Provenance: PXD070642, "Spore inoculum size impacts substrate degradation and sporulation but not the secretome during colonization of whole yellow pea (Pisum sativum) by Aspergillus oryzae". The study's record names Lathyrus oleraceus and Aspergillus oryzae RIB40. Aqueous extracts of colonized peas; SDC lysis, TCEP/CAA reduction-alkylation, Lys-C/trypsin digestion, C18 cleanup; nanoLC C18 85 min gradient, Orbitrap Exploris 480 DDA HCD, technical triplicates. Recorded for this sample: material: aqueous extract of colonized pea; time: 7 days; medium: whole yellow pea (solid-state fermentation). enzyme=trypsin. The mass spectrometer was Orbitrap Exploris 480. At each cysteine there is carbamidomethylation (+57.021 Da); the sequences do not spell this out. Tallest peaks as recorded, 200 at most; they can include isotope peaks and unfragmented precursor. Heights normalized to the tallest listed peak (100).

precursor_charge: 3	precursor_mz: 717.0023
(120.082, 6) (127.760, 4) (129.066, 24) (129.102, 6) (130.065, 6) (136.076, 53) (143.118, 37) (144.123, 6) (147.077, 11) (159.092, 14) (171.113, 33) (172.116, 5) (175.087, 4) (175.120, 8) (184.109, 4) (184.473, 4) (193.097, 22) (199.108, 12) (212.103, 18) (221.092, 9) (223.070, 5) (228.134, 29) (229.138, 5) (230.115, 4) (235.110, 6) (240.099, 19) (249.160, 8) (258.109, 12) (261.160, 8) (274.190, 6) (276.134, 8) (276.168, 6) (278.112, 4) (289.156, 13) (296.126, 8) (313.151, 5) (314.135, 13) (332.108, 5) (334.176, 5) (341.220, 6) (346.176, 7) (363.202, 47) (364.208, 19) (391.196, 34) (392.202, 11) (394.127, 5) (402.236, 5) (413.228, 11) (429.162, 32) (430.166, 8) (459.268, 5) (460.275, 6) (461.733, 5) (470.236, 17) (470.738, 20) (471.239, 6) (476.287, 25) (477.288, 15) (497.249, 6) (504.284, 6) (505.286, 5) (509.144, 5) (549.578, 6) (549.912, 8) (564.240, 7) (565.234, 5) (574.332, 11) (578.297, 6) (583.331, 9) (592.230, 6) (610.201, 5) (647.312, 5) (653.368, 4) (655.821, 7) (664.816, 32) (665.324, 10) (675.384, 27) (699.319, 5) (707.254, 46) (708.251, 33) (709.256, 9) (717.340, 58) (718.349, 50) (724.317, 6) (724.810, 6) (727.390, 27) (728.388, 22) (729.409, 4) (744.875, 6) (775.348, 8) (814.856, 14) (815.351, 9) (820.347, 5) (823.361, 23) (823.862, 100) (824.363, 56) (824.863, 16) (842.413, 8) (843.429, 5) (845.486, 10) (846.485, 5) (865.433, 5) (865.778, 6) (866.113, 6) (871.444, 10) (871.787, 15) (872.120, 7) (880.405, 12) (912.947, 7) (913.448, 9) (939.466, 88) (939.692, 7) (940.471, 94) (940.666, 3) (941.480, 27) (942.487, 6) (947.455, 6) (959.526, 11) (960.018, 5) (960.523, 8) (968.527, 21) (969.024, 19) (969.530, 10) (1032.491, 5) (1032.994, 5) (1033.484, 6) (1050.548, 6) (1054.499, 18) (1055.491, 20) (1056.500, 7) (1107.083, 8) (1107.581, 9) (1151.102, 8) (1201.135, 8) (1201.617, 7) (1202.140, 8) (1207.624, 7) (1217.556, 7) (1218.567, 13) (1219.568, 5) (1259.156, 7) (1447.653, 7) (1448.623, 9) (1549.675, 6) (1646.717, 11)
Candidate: GLGYIPTDDYDPDGSGLHTR (confident)
Theoretical neutral mass: 2147.9760 Da; Precursor error: +4.2 ppm; Cleavages seen: 14 of 19; Residues the ladder does not order: G1-L2, P6-T7, G14-S15, G16-L17
Fragment matches: 940.47 y9+ isotope, 939.47 y9+, 136.08 imm. Y, 363.20 a4+, 707.25 internal-PTDDYD, 143.12 a2+, 391.20 b4+, 171.11 b2+, 708.25 internal-PTDDYD isotope, 429.16 internal-PTDD, 228.13 b3+, 727.39 y7+, 941.48 y9+ 2nd isotope, 476.29 a5+, 823.36 y15++, 728.39 y7+ isotope, 470.74 y9++ isotope, 364.21 a4+ isotope, 1054.50 y10+, 470.24 y9++, 477.29 a5+ isotope, 814.86 y15-NH3++, 314.14 internal-PTD, 413.23 y3+, 392.20 b4+ isotope, 815.35 y15-NH3++ isotope, 709.26 internal-PTDDYD 2nd isotope, 583.33 y5+, 175.12 y1+, 296.13 internal-PTD-H2O, 430.17 internal-PTDD isotope, 842.41 y8+, 1217.56 y11+, 276.17 y2+, 592.23 internal-PTDDY, 144.12 a2+ isotope, 942.49 y9+ 3rd isotope, 504.28 b5+, 724.32 y13++, 471.24 y9++ 2nd isotope, 334.18 internal-LGY, 332.11 internal-TDD, 229.14 b3+ isotope, 394.13 internal-DDY, 172.12 b2+ isotope